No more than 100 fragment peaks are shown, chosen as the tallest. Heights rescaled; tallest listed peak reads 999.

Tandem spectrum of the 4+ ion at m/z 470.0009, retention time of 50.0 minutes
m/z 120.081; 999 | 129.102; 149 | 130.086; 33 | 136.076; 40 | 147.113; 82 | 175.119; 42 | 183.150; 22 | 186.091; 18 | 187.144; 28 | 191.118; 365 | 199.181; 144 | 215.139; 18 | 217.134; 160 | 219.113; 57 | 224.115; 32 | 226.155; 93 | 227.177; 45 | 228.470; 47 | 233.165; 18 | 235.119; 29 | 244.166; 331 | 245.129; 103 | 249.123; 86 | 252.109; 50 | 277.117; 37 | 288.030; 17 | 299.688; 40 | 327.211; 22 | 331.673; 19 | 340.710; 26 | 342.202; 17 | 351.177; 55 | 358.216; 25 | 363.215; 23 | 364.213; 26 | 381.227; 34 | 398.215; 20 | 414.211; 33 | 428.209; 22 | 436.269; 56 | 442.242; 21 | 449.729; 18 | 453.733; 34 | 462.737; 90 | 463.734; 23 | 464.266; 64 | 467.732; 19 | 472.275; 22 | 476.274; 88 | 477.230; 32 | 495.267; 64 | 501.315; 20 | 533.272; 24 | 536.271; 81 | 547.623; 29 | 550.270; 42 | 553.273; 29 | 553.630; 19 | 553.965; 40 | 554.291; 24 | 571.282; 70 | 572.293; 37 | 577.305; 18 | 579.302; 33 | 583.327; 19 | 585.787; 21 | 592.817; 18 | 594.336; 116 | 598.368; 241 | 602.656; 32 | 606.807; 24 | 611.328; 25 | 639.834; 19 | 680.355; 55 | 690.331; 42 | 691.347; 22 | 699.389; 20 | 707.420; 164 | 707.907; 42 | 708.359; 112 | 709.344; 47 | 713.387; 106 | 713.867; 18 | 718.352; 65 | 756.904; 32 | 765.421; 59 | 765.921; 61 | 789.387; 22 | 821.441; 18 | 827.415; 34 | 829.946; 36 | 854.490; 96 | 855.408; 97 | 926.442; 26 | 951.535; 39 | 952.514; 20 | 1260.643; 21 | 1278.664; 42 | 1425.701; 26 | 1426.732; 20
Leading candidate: AFEDGLRHPFIVNHPK, probability 99%
Molecular formula: C87H129N25O22
Monoisotopic mass: 1875.9744 Da
Backbone bonds with an ion: 13 of 15
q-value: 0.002
Termini: one end was not made by the enzyme
Residues whose order the peaks leave open: G5-R7
Ion assignments: 120.081 is immonium F, 129.102 is y1-H2O, 130.086 is y1-NH3, 147.113 is y1, 191.118 is y3 2+, 217.134 is PF-CO internal, 219.113 is b2, 224.115 is NH-CO internal, 226.155 is y2-H2O, 235.119 is HP internal, 244.166 is y2, 245.129 is PF internal, 249.123 is FE-CO internal, 252.109 is NH internal, 277.117 is FE internal, 327.211 is GLR internal, 351.177 is VNH internal, 358.216 is PFI internal, 363.215 is y3-H2O, 381.227 is y3, 442.242 is DGLR internal, 463.734 is b8 2+, 464.266 is IVNH internal, 472.275 is y12 3+, 476.274 is y8 2+, 495.267 is y4, 553.630 is y14 3+, 577.305 is y5-NH3, 585.787 is b10 2+, 594.336 is y5, 602.656 is y15 3+, 699.389 is y12-NH3 2+, 707.420 is y6, 707.907 is y12 2+, 756.904 is y13-NH3 2+, 765.421 is y13 2+, 765.921 is y13 2+ M+1, 789.387 is b7, 829.946 is y14 2+, 854.490 is y7, 926.442 is b8, 951.535 is y8

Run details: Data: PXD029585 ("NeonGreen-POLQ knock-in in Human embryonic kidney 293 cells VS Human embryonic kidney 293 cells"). Species: Homo sapiens. The sample: strain: HEK-293T; material: nuclear extract; extract: mNeonGreen-Trap immunoprecipitation. Digestion was done with trypsin. The peptide ions were fragmented by HCD; the mass spectrometer was Orbitrap Exploris 480.